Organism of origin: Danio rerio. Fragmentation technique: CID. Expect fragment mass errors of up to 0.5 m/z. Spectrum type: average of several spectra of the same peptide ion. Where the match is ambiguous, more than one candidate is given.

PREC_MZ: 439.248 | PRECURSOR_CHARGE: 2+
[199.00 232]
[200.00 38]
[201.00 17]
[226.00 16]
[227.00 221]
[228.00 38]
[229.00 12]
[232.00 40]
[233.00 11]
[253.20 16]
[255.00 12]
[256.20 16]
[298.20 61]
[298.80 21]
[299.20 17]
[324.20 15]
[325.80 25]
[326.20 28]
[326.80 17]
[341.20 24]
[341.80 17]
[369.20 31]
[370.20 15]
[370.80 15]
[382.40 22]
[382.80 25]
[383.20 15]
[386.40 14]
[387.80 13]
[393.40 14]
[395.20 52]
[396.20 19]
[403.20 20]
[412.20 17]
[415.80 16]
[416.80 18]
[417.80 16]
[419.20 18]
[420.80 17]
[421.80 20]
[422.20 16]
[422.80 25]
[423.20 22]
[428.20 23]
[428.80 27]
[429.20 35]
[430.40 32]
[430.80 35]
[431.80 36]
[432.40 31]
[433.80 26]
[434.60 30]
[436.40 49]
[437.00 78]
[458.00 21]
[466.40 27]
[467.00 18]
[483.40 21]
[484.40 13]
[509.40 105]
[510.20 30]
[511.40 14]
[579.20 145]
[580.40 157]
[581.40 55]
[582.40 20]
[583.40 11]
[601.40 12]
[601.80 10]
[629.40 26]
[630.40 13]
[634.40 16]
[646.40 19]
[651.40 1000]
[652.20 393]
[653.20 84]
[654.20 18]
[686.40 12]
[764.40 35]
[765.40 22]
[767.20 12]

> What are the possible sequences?
ILAANYGR
Chance of being right: 0.99

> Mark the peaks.
a2 199.00 | b2 227.00 | y2 232.00 | b3 298.20 | b4 369.20 | y3 395.20 | y3 M+1 396.20 | b5-NH3 466.40 | b5 483.40 | y4 509.40 | y4 M+1 510.20 | y5 580.40 | y5 M+1 581.40 | b6-NH3 629.40 | b6-NH3 M+1 630.40 | y6 651.40 | y7 764.40 | y7 M+1 765.40

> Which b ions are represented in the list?
b2, b3, b4 and b5.

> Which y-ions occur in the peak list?
y2, y3, y4, y5, y6 and y7.

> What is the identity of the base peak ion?
Peak m/z 651.40 -> y6: the last 6 residues (AANYGR), charge 1+.

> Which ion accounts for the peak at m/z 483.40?
m/z 483.40 is b5: the first 5 residues (ILAAN), charge 1+.